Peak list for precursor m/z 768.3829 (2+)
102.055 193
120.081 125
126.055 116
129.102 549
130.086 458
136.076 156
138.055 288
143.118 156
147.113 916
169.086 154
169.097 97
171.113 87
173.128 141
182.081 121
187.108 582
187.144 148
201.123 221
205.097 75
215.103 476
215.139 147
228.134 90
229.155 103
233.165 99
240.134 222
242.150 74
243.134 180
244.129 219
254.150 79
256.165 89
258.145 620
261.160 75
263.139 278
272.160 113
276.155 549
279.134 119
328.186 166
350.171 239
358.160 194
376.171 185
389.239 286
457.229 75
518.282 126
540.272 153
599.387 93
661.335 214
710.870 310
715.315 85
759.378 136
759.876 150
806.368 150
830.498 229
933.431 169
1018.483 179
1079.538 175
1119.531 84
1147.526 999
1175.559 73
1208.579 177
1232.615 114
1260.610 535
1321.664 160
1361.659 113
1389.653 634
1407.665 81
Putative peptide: DVLEFREEEIEK - 99%
Calculated mass: 1534.7515 Da
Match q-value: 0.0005
Order not fixed by the main ion series: F5-E8
Peaks accounted for:
102.055 193 imm. E
120.081 125 imm. F
126.055 116 none
129.102 549 y1-H2O
130.086 458 y1-NH3
136.076 156 none
138.055 288 none
143.118 156 none
147.113 916 y1
169.086 154 none
169.097 97 none
171.113 87 none
173.128 141 none
182.081 121 none
187.108 582 a2
187.144 148 none
201.123 221 none
205.097 75 none
215.103 476 b2
215.139 147 internal-LE-CO
228.134 90 none
229.155 103 none
233.165 99 none
240.134 222 none
242.150 74 none
243.134 180 internal-LE
244.129 219 none
254.150 79 none
256.165 89 none
258.145 620 y2-H2O
261.160 75 none
263.139 278 none
272.160 113 none
276.155 549 y2
279.134 119 none
328.186 166 b3
350.171 239 none
358.160 194 none
376.171 185 none
389.239 286 y3
457.229 75 b4
518.282 126 y4
540.272 153 y8^2
599.387 93 none
661.335 214 y10^2
710.870 310 y11^2
715.315 85 none
759.378 136 precursor-H2O^2
759.876 150 precursor-NH3^2
806.368 150 none
830.498 229 none
933.431 169 none
1018.483 179 b8
1079.538 175 y8
1119.531 84 a9
1147.526 999 b9
1175.559 73 none
1208.579 177 y9
1232.615 114 a10
1260.610 535 b10
1321.664 160 y10
1361.659 113 a11
1389.653 634 b11
1407.665 81 none

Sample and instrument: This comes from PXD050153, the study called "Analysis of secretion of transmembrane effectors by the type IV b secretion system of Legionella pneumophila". organism=Legionella pneumophila. Proteolytic enzyme: trypsin. Spectra from Q Exactive, fragmentation method HCD.